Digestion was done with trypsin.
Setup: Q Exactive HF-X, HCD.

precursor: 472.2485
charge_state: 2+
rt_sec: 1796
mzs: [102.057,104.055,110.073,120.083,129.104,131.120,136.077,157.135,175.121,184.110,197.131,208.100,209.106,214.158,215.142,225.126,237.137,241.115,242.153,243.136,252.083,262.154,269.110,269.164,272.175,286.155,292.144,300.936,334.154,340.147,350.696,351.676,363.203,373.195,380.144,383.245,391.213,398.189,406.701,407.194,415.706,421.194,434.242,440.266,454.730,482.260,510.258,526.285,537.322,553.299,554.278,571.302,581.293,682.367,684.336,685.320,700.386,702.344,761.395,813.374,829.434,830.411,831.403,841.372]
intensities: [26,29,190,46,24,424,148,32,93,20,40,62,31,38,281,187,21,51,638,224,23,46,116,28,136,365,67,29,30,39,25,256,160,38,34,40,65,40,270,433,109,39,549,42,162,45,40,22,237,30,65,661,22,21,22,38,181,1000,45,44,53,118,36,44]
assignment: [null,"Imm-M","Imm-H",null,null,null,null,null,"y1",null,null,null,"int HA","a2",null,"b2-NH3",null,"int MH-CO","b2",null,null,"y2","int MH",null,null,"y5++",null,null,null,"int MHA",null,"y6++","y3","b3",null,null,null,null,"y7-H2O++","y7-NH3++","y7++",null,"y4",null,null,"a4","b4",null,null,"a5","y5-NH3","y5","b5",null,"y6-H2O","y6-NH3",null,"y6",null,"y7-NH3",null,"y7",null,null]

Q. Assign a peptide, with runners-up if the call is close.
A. {"LQMHATSR": "high"}

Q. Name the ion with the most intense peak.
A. That's y6 at m/z 702.344, in other words the last 6 residues (MHATSR), charge 1+.

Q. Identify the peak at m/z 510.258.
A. The annotation at m/z 510.258 is b4, which stands for the first 4 residues (LQMH), charge 1+.

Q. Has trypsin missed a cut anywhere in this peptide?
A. Missed cleavages: none.